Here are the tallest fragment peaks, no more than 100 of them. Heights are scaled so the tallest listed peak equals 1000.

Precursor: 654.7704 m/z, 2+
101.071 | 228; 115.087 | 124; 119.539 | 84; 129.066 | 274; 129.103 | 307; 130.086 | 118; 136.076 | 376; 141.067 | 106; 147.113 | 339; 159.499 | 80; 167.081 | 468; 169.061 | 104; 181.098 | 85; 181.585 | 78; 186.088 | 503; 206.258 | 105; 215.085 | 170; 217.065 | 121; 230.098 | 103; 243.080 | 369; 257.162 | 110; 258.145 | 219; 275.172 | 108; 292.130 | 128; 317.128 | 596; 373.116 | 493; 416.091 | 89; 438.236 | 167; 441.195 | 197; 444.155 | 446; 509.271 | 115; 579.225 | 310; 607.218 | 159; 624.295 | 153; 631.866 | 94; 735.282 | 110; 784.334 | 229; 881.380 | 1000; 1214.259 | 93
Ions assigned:
- y1 +K, 147.11
- y2 +Q, 275.17
- y3 +Y, 438.24
- y4 +A, 509.27
- y5 +D, 624.30
- y6 +C(+57.02), 784.33
- y7 +P, 881.38
- y7(2+), 441.20
- b2 +(-17.03)-QM, 243.08
- y1-H2O, 129.10
- y1-NH3, 130.09
- y2-H2O, 257.16
- y2-NH3, 258.15
- a2, 215.09
- MGQ internal, 317.13
- PC(+57.02)D internal, 373.12
- PC(+57.02)DA internal, 444.16
- PC(+57.02)DAY internal, 607.22
- PC(+57.02)DAYQ internal, 735.28
- immonium Q, 101.07
- immonium Y, 136.08
What it could be:
1) (-17.03)-QMGQPC(+57.02)DAYQK 99%
Chemical formula: C54H81N15O19S2; Calculated mass: 1307.5275 Da; Mass error: -0.9 ppm; Matched intensity: 67%; Order not shown by the fragments: Q1-M2, G3-Q4

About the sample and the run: Digestion: trypsin. Recorded with HCD fragmentation (instrument: Orbitrap Exploris 240).